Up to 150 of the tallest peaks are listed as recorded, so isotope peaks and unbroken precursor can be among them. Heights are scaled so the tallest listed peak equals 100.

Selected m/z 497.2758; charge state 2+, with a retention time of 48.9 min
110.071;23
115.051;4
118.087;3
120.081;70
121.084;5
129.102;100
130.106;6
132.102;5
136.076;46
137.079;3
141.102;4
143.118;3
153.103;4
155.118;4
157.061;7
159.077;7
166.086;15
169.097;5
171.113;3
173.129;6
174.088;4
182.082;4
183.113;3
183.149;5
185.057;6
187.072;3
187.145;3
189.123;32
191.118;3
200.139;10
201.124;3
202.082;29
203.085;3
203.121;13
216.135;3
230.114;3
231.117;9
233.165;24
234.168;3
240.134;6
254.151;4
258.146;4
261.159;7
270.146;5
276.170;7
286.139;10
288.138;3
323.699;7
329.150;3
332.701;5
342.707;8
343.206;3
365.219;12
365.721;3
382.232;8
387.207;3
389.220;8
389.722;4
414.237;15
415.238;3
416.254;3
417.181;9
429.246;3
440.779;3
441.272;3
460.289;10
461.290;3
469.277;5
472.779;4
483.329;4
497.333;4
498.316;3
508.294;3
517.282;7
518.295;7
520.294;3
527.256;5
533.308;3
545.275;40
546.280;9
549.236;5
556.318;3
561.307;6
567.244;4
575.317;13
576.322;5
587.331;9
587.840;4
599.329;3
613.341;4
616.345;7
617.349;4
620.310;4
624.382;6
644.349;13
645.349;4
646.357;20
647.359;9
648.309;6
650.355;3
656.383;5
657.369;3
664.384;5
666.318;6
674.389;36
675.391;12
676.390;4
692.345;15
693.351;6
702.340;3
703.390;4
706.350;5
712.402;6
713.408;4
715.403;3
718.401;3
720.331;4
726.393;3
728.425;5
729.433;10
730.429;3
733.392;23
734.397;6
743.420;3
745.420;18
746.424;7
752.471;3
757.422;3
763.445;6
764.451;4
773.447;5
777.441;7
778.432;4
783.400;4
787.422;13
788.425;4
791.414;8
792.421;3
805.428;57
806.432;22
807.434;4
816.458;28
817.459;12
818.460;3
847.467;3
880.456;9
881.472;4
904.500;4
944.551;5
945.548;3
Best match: LFKEGVMVA
Probability: 99%
Other candidates: none close
Chemical formula: C46H76N10O12S | Mass error: +0.6 ppm | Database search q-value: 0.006 | Order not fixed by the main ion series: K3-E4
Marked peaks: 120.08 imm F | 121.08 imm F 13C | 171.11 y2-H2O | 189.12 y2 | 233.17 a2 | 234.17 a2 13C | 261.16 b2 | 286.14 internal EGV | 288.14 internal GVM | 387.21 internal GVMV | 414.24 internal KEGV | 415.24 internal KEGV 13C | 417.18 internal EGVM | 518.30 b4 | 575.32 b5 | 576.32 b5 13C | 656.38 b6-H2O | 657.37 b6-NH3 | 674.39 b6 | 675.39 b6 13C | 676.39 b6 13C2 | 733.39 y7 | 734.40 y7 13C | 787.42 b7-H2O | 788.43 b7-H2O 13C | 805.43 b7 | 806.43 b7 13C | 807.43 b7 13C2 | 880.46 y8 | 904.50 b8

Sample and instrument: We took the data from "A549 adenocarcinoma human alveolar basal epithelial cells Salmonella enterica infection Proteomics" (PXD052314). Species in the dataset: Escherichia coli and Homo sapiens. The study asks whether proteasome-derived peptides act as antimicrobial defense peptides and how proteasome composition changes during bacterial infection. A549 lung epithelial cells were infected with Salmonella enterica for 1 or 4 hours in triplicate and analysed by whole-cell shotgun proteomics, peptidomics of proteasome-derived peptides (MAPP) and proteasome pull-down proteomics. Conditions of this sample: strain: A549; material: cells. No protease was added before measurement. Acquisition: HCD on Orbitrap Exploris 480.